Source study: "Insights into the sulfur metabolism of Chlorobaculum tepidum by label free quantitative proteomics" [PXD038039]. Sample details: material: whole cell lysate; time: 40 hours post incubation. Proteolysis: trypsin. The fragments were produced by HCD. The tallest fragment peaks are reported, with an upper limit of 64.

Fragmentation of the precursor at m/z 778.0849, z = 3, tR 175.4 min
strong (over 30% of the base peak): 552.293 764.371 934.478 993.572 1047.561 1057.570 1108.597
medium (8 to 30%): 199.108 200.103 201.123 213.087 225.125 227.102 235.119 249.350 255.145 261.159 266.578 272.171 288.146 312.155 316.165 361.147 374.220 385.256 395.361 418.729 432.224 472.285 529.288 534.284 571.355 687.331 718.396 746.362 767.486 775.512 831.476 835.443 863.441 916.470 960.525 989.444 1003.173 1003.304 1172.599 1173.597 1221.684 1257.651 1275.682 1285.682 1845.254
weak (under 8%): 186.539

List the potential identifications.
HPAFVPDVAIIDPELM[Oxidation]VSLPR (0.99)

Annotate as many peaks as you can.
272.171,y_2 +PR
385.256,y_3 +L
472.285,y_4 +S
571.355,y_5 +V
718.396,y_6 +M[Oxidation]
831.476,y_7 +L
960.525,y_8 +E
1057.570,y_9 +P
529.288,y_9++
1172.599,y_10 +D
1285.682,y_11 +I
235.119,b_2 +HP
552.293,b_5 +AFV
764.371,b_7 +PD
863.441,b_8 +V
432.224,b_8++
934.478,b_9 +A
1047.561,b_10 +I
1275.682,b_12 +ID
255.145,y_2-NH3
993.572,y_9-CH4SO
1108.597,y_10-CH4SO
1221.684,y_11-CH4SO
288.146,b_3-H2O
534.284,b_5-H2O
746.362,b_7-H2O
916.470,b_9-H2O
1257.651,b_12-H2O
835.443,a_8
199.108,int(PE-CO)
201.123,int(SL)
213.087,int(PD)
227.102,int(PE)
312.155,int(VPD)
316.165,int(PAF)
1173.597,y_10 isotope

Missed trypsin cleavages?
No.

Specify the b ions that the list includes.
b2, b5, b7, b8, b9, b10 and b12.